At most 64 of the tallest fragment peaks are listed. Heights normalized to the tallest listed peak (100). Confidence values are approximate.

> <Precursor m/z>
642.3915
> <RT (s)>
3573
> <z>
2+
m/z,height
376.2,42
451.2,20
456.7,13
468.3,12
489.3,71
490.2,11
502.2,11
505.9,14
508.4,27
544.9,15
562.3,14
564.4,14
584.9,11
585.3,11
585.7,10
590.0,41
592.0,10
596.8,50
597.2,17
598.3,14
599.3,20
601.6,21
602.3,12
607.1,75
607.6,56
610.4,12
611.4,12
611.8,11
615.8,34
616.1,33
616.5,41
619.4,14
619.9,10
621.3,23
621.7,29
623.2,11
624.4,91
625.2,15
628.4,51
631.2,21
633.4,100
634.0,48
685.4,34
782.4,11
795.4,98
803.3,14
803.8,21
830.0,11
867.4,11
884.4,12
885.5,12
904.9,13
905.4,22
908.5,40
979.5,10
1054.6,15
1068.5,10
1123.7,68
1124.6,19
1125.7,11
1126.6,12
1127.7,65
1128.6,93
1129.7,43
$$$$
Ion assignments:
y6 502.2
y7 599.3
y9 795.4
y10 908.5
b1 376.2
b2 489.3
b4 685.4
b5 782.4
p-H2O++ 633.4
b2 iso1 490.2
Match: (+304.21)-ALPVPAAGGAR, 0.90
Formula: C51[13C]7H99N15[15N]2O15
Calculated mass: 1282.7682 Da
Precursor mass error: +0.2 ppm
Share of listed intensity explained: 24%
Cleavages seen: 4 of 10
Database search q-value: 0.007
Organism: Streptomyces formicae

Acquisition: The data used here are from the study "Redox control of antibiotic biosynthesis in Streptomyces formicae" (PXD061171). The specimen is from Streptomyces formicae. The sample: material: whole-cell biomass; medium: SFM agar; time: 5 days growth. Digestion enzyme: trypsin. How were the spectra acquired? On Orbitrap Eclipse, using CID. Expect fragment mass errors of up to 0.5 m/z.